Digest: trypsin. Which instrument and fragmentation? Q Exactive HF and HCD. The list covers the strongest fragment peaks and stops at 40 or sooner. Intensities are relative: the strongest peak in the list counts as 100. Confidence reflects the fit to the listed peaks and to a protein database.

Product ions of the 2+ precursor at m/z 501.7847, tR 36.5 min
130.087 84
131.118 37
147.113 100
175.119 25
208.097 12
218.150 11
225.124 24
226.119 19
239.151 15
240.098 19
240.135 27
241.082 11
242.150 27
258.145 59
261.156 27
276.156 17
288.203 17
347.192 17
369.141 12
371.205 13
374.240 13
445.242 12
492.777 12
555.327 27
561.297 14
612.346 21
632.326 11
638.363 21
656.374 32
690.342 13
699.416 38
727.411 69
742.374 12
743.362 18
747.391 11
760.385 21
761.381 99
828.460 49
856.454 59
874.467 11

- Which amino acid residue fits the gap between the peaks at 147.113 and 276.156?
  That is a gap of 129.043, so it matches glutamate (E) (residue mass 129.043).

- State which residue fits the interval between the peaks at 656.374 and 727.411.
  They sit 71.037 apart, and that matches alanine (A) (residue mass 71.037).

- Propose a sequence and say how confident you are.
  VRDALTAEK (firm)

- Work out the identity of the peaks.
  147.113 → y1 +K
276.156 → y2 +E
347.192 → y3 +A
747.391 → y7
371.205 → b3 +VRD
555.327 → b5 +AL
656.374 → b6 +T
727.411 → b7 +A
856.454 → b8 +E
130.087 → y1-NH3
258.145 → y2-H2O
239.151 → b2-NH3
638.363 → b6-H2O
699.416 → a7
828.460 → a8
492.777 → prec-H2O++

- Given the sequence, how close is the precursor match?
  The m/z calculates to 501.7826, so the error is +4.3 ppm.

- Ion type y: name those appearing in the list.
  y1, y2, y3 and y7.